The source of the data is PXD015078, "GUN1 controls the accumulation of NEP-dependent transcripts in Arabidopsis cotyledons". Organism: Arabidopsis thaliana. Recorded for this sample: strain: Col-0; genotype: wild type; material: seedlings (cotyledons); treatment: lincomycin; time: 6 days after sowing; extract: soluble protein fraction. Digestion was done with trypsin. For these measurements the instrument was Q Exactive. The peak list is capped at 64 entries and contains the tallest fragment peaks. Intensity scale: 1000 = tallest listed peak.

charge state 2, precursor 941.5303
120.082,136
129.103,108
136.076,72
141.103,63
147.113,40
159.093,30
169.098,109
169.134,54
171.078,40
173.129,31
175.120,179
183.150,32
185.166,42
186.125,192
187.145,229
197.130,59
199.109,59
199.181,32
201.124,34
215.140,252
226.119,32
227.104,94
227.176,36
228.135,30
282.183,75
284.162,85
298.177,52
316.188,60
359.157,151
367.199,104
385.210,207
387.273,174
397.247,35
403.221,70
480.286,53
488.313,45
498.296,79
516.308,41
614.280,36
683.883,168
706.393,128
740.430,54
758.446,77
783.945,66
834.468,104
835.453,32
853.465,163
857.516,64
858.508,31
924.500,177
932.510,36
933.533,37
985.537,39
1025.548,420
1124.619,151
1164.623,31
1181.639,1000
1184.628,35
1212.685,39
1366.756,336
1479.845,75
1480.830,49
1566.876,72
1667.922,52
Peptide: TLTSLK[Carbamidomethyl]GVTAFGFDLVR
ID confidence: very likely
Next best: none
Mods: carbamidomethylation on K6; Elemental formula: C86H140N22O25; Calculated mass: 1881.0360 Da; Mass error: +5.3 ppm; Matched intensity: 72%; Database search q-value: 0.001; Observed mass: 1881.046 Da; Residues whose order the peaks leave open: T1-L2, G12-D14, L15-V16
Marked peaks: 1181.639 y11, 1025.548 y9, 1366.756 y12, 215.140 b2, 187.145 a2, 385.210 b4-H2O, 175.120 y1, 924.500 y8, 387.273 y3, 683.883 y12^2, 853.465 y7, 1124.619 y10, 120.082 imm(F), 706.393 y6, 834.468 y15^2, 498.296 b5-H2O, 758.446 b7, 1479.845 y13, 1566.876 y14, 403.221 b4, 783.945 y14^2, 857.516 b8, 316.188 b3, 197.130 b2-H2O, 740.430 y13^2, 1667.922 y15, 298.177 b3-H2O, 488.313 a5, 516.308 b5, 201.124 int SL, 835.453 y7-H2O, 173.129 int SL-CO, 1164.623 y11-NH3